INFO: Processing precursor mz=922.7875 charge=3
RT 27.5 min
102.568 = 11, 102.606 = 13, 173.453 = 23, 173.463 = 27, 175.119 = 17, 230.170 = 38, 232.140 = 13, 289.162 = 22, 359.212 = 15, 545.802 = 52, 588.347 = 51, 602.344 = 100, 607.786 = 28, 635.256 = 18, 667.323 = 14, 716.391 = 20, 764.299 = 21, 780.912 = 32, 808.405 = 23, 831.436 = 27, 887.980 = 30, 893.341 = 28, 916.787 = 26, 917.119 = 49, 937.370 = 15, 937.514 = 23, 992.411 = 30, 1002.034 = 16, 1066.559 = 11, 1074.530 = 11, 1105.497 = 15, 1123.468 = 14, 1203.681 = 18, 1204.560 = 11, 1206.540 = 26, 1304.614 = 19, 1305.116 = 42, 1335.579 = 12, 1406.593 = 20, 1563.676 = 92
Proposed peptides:
  [TMT6plex]-EMENK[TMT6plex]LPMETLVEEC[Carbamidomethyl]GENR, probability 0.99
Mods: a TMT 6/10/11-plex tag on the N-terminus, a TMT 6/10/11-plex tag on K5 and carbamidomethylation on C15; Molecular formula: C109[13C]8H194N28[15N]2O40S3; Monoisotopic mass: 2765.3440 Da; Error: -1.2 ppm; Intensity explained: 70%; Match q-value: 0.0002; Order taken from the database: M2-E3, N4-K5, P7-M8, C15-E17
Peak annotations:
| m/z | ion |
|---|---|
| 175.119 | y1+ |
| 230.170 | cleaved tag |
| 289.162 | y2+ |
| 359.212 | b1+ |
| 545.802 | b5++ |
| 602.344 | b6++ |
| 635.256 | y5+ |
| 716.391 | b8++ |
| 764.299 | y6+ |
| 780.912 | b9++ |
| 831.436 | b10++ |
| 887.980 | b11++ |
| 893.341 | y7+ |
| 916.787 | precursor-H2O+++ |
| 917.119 | precursor-NH3+++ |
| 937.514 | b12++ |
| 992.411 | y8+ |
| 1002.034 | b13++ |
| 1066.559 | b14++ |
| 1074.530 | y16++ |
| 1105.497 | y9+ |
| 1203.681 | b6+ |
| 1206.540 | y10+ |
| 1335.579 | y11+ |
| 1563.676 | y13+ |

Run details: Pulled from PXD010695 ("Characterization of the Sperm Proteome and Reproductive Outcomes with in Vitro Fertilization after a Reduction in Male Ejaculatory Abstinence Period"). Organism(s): Homo sapiens. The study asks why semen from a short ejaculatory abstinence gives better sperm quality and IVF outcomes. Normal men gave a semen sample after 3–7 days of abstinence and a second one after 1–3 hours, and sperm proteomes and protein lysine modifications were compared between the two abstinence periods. Conditions of this sample: material: sperm from semen; clinical group: normal. Digest: trypsin. Fragment spectra were generated by HCD and measured on Orbitrap Fusion.